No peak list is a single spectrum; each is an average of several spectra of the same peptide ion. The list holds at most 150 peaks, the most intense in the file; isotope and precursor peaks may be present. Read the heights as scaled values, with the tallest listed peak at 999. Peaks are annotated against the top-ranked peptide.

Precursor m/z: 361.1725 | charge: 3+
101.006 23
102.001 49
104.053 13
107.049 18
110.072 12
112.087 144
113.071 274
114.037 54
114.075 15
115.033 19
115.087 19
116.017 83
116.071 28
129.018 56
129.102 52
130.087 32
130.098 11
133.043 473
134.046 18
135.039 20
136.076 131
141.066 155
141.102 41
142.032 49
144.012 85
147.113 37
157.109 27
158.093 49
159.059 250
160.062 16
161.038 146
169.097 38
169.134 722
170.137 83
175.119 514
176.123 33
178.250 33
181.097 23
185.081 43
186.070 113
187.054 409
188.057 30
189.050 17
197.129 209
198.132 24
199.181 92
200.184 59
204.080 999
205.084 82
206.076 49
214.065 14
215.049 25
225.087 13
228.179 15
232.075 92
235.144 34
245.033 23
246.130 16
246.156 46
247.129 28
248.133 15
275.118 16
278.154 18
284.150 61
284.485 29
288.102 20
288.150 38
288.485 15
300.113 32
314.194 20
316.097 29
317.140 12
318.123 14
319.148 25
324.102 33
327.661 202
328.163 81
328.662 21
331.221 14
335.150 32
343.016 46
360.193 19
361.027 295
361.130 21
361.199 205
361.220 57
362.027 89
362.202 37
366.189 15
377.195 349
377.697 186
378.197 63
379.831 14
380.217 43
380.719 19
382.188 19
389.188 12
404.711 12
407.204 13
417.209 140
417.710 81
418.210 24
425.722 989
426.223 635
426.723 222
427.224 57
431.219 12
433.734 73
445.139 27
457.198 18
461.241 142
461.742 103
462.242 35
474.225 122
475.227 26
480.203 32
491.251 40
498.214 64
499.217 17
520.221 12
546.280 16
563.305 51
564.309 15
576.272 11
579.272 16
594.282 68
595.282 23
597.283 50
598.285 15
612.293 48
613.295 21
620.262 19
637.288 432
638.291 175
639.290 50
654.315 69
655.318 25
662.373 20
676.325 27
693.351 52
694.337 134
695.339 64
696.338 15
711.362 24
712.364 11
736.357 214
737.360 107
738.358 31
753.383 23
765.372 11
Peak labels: 112.087: imm. R-NH3 | 133.043: a1 | 134.046: a1 iso1 | 136.076: imm. Y | 141.102: internal-AP-CO | 157.109: y1-H2O | 158.093: y1-NH3 | 169.097: internal-AP | 169.134: internal-PV-CO | 170.137: internal-PV-CO iso1 | 175.119: y1 | 176.123: y1 iso1 | 197.129: internal-PV | 198.132: internal-PV iso1 | 204.080: a2 | 205.084: a2 iso1 | 214.065: b2-H2O | 232.075: b2 | 246.130: y3++ | 284.150: y6+++ | 284.485: y6+++ iso1 | 314.194: y2-NH3 | 317.140: internal-C(+57.02)R | 319.148: y4-NH3++ | 324.102: internal-YC(+57.02) | 327.661: y4++ | 328.163: y4++ iso1 | 328.662: y4++ iso2 | 331.221: y2 | 360.193: internal-PVY | 377.195: y5++ | 377.697: y5++ iso1 | 378.197: y5++ iso2 | 417.209: y6-NH3++ | 417.710: y6-NH3++ iso1 | 418.210: y6-NH3++ iso2 | 425.722: y6++ | 426.223: y6++ iso1 | 426.723: y6++ iso2 | 427.224: y6++ iso3 | 461.241: y7++ | 461.742: y7++ iso1 | 462.242: y7++ iso2 | 474.225: y3-NH3 | 475.227: y3-NH3 iso1 | 480.203: internal-YC(+57.02)R | 491.251: y3 | 520.221: internal-PVYC(+57.02) | 579.272: internal-VYC(+57.02)R | 637.288: y4-NH3 | 638.291: y4-NH3 iso1 | 639.290: y4-NH3 iso2 | 654.315: y4 | 655.318: y4 iso1 | 676.325: internal-PVYC(+57.02)R | 736.357: y5-NH3 | 737.360: y5-NH3 iso1 | 738.358: y5-NH3 iso2 | 753.383: y5
Ranking:
* C(+57.02)APVYC(+57.02)RR: 99%
Molecular formula: C44H72N16O12S2
Theoretical neutral mass: 1080.4957 Da
Explained intensity: 65%
Stretches of unproven order: none

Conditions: Species sampled: Homo sapiens. The technique used to fragment the peptides was HCD.